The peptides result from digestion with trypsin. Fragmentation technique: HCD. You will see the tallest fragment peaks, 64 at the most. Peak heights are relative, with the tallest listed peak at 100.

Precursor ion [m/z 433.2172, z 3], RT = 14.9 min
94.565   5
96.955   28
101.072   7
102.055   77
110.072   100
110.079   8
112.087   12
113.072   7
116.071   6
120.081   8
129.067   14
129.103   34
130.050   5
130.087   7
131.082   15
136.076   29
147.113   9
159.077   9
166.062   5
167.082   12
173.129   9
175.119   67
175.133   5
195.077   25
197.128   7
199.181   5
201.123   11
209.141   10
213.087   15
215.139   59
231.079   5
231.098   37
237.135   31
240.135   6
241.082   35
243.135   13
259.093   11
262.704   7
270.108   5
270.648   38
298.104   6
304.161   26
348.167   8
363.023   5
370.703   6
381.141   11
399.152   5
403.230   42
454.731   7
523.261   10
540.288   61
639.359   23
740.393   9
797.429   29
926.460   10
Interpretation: LEEEGTVHVER 99%
Calculated monoisotopic mass: 1296.6310 Da; Precursor mass error: -0.9 ppm; Matched intensity: 72%; Residues the ladder does not order: L1-E2
Annotation:
94.565   5 ?
96.955   28 ?
101.072   7 ?
102.055   77 E immonium
110.072   100 H immonium
110.079   8 ?
112.087   12 R-NH3 immonium
113.072   7 ?
116.071   6 ?
120.081   8 ?
129.067   14 ?
129.103   34 ?
130.050   5 ?
130.087   7 ?
131.082   15 internal GT-CO
136.076   29 ?
147.113   9 ?
159.077   9 internal GT
166.062   5 ?
167.082   12 ?
173.129   9 internal TV-CO
175.119   67 y1
175.133   5 ?
195.077   25 ?
197.128   7 ?
199.181   5 ?
201.123   11 internal TV
209.141   10 internal VH-CO
213.087   15 ?
215.139   59 a2
231.079   5 ?
231.098   37 internal EE-CO
237.135   31 internal VH
240.135   6 ?
241.082   35 internal EE-H2O
243.135   13 b2
259.093   11 internal EE
262.704   7 ?
270.108   5 ?
270.648   38 y4++
298.104   6 ?
304.161   26 y2
348.167   8 ?
363.023   5 ?
370.703   6 y6++
381.141   11 ?
399.152   5 ?
403.230   42 y3
454.731   7 y8-H2O++
523.261   10 y4-NH3
540.288   61 y4
639.359   23 y5
740.393   9 y6
797.429   29 y7
926.460   10 y8